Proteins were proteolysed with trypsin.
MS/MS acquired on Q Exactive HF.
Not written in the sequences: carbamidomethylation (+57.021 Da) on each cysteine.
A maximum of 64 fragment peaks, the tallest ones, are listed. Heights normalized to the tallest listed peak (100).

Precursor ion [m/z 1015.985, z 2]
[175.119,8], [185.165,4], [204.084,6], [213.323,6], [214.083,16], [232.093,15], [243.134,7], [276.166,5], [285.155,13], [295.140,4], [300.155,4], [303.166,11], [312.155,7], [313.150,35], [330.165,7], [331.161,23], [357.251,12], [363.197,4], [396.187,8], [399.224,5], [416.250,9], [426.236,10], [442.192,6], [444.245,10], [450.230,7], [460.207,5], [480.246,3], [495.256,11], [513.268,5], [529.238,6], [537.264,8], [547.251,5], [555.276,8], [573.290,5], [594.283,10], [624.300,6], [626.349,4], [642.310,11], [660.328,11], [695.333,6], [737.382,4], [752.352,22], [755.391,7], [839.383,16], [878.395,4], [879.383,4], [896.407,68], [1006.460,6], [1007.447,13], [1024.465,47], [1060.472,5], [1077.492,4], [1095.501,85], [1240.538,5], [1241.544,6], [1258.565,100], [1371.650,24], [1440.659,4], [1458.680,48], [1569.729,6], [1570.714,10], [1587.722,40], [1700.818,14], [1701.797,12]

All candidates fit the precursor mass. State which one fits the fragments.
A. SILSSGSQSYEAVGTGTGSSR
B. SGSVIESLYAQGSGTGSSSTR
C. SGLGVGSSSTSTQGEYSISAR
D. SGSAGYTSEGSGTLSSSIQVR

Answer: B (SGSVIESLYAQGSGTGSSSTR). Ion matches (b and y): 1 for A, 21 for B, 1 for C and 2 for D.

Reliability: very strong
Explained peaks: {"y1": 175.119, "b3-H2O": 214.083, "b3": 232.093, "internal IE": 243.134, "y2": 276.166, "a4": 303.166, "internal IES-H2O": 312.155, "b4-H2O": 313.150, "internal IES": 330.165, "b4": 331.161, "y3": 363.197, "a5": 416.250, "b5-H2O": 426.236, "b5": 444.245, "y4": 450.230, "y5": 537.264, "b6-H2O": 555.276, "b6": 573.290, "y6": 594.283, "b7-H2O": 642.310, "y7": 695.333, "y8": 752.352, "b8-H2O": 755.391, "y9": 839.383, "y10-H2O": 878.395, "y10-NH3": 879.383, "y10": 896.407, "y11-H2O": 1006.460, "y11-NH3": 1007.447, "y11": 1024.465, "y12-H2O": 1077.492, "y12": 1095.501, "y13-NH3": 1241.544, "y13": 1258.565, "y14": 1371.650, "y15-H2O": 1440.659, "y15": 1458.680, "y16": 1587.722, "y17": 1700.818}